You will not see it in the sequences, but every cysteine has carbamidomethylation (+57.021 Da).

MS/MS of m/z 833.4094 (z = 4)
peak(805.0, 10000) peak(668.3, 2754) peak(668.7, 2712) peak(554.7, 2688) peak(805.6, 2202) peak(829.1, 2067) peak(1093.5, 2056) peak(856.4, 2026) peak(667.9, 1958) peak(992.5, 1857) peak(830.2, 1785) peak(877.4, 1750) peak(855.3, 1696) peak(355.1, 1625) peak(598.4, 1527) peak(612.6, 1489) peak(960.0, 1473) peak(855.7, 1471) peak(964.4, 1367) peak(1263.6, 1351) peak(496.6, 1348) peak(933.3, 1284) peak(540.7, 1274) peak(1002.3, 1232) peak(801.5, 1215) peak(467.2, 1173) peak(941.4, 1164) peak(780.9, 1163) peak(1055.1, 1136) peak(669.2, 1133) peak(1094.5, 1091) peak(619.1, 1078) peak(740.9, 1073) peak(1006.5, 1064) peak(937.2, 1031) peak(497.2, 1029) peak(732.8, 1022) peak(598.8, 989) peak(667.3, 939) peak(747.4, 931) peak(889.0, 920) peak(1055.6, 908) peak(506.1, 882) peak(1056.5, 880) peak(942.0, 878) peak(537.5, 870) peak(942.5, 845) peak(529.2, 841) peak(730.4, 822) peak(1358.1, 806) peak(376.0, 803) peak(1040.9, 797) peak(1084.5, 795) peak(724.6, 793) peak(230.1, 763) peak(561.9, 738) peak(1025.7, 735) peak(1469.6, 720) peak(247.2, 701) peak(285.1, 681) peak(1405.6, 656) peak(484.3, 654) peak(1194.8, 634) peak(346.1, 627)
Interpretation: DPN(+0.98)EKRDHMVLLEFVTAAGITHGMDELYK
P(correct): 0.50
Close rivals: other (confidence 0.50)
Fragment assignments: 667.3 [y5], 855.3 [y7], 992.5 [y8], 1093.5 [y9], 1263.6 [y11], 667.9 [y12^2+], 1405.6 [y13], 941.4 [y17^2+], 856.4 [b7], 612.6 [b10^2+], 668.7 [b11^2+], 889.0 [b24^3+], 1025.7 [b18-H2O^2+], 829.1 [prec-H2O^4+], 1094.5 [y9 M+1]

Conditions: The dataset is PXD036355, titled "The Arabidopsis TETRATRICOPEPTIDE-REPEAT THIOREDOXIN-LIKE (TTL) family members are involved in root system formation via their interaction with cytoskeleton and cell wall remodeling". This sample is of Arabidopsis thaliana origin. The study examines how TTL3 and related TTL family members in Arabidopsis control lateral root formation, brassinosteroid response and cell wall properties. For proteomics, TTL3-GFP complexes were immunoprecipitated from seedlings and compared with free GFP controls to identify interacting proteins. Conditions of this sample: material: seedlings (2-week-old); extract: anti-GFP immunoprecipitate. For digestion, trypsin was used. The instrument was Orbitrap Fusion. The fragment scans are low resolution (about ±0.5 m/z).